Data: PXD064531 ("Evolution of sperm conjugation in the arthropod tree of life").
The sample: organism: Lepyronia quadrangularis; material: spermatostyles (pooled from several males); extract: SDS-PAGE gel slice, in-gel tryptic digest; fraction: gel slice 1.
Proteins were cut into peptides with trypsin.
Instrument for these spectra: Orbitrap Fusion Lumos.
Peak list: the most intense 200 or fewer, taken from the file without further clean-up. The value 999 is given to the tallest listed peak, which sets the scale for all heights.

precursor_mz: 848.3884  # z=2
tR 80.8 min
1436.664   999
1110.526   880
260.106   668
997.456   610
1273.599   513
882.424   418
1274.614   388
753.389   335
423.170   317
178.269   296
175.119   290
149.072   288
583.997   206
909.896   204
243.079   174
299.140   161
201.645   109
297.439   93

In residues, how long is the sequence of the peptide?
Peptide length = 13 residues.

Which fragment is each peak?
1436.664 y11
1110.526 y9
260.106 b2
997.456 y8
1273.599 y10
882.424 y7
753.389 y6
423.170 b3
175.119 y1
243.079 b2-17

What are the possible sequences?
MQYYLDEYNTLSR
Probability: 0.99

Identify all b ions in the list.
b2 and b3.